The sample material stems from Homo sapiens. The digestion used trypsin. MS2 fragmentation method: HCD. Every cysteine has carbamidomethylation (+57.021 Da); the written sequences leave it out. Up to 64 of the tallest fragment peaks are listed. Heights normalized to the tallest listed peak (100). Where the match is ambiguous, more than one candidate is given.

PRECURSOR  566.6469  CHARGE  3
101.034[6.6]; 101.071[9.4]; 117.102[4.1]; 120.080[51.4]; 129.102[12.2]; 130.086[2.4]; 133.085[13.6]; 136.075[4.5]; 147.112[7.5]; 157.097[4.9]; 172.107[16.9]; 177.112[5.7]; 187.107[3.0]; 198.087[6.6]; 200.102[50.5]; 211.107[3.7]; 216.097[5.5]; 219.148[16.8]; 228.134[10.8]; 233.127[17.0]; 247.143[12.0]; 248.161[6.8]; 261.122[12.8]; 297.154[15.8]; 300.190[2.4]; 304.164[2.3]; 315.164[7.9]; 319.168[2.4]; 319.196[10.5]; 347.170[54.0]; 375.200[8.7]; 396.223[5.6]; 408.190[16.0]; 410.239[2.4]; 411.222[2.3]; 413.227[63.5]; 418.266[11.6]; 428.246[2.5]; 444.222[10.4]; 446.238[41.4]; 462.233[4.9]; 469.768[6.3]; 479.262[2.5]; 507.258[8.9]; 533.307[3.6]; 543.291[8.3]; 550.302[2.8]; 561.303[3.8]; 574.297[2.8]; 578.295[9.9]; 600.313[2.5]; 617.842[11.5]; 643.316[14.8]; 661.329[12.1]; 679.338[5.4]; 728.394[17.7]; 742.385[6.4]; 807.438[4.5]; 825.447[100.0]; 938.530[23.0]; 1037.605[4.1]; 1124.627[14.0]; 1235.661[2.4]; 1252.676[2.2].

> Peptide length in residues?
Length: 15 residues.

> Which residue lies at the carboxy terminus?
Lysine (K).

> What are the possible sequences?
[Carbamyl]-GVFVQSVLPYFVATK, confident

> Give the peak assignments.
825.45: y7 | 413.23: y7^2 | 347.17: b3 | 120.08: imm(F) | 200.10: b2 | 446.24: b4 | 938.53: y8 | 728.39: y6 | 233.13: PY-28 internal | 172.11: a2 | 219.15: VF-28 internal | 408.19: PYF internal | 297.15: VQS-18 internal | 643.32: b6-18 | 1124.63: y10 | 261.12: PY internal | 129.10: y1-18 | 661.33: b6 | 247.14: VF internal | 418.27: y4 | 617.84: y11-18^2 | 228.13: VQ internal | 319.20: y3 | 578.30: PYFVA internal | 101.07: imm(Q) | 507.26: PYFV internal | 375.20: FVQ internal | 315.16: VQS internal | 147.11: y1 | 248.16: y2 | 101.03: b1 | 198.09: QS-18 internal | 742.39: b7-18 | 469.77: y8^2 | 216.10: QS internal | 679.34: PYFVAT internal | 462.23: FVQS internal | 807.44: y7-18 | 136.08: imm(Y) | 1037.61: y9 | 187.11: SV internal | 574.30: b5 | 428.25: QSVL internal | 130.09: y1-17 | 1235.66: y11-17 | 300.19: SVL internal